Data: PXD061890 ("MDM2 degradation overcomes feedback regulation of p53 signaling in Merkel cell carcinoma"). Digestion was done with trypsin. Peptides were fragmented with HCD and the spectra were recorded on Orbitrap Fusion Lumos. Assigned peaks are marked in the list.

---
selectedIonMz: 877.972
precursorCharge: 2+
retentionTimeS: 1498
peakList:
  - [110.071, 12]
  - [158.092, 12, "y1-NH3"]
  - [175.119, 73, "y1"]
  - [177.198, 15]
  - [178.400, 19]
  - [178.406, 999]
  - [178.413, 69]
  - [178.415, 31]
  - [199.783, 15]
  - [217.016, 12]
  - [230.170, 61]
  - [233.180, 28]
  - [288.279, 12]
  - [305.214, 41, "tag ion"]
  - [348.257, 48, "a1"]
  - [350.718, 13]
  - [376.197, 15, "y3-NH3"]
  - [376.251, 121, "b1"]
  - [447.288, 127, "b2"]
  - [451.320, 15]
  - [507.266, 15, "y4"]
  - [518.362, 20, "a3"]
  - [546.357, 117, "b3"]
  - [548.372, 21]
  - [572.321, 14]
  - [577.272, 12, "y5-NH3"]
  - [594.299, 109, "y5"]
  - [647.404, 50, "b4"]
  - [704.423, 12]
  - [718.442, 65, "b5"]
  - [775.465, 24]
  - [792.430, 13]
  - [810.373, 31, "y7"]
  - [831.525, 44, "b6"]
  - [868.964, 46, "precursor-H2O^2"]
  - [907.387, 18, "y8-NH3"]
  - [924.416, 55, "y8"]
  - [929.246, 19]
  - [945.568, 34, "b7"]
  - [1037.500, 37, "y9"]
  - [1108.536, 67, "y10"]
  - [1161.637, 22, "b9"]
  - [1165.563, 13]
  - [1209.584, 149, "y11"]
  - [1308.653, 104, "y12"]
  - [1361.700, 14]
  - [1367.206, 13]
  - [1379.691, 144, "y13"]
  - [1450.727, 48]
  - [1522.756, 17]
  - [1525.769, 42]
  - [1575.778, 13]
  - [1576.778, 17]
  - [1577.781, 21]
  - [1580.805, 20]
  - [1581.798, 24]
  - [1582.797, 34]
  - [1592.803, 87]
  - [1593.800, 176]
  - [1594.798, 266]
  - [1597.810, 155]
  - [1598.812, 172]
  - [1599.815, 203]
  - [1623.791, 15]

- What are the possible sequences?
    [TMTpro]-AAVTALNSESNFAR (prob. 99%)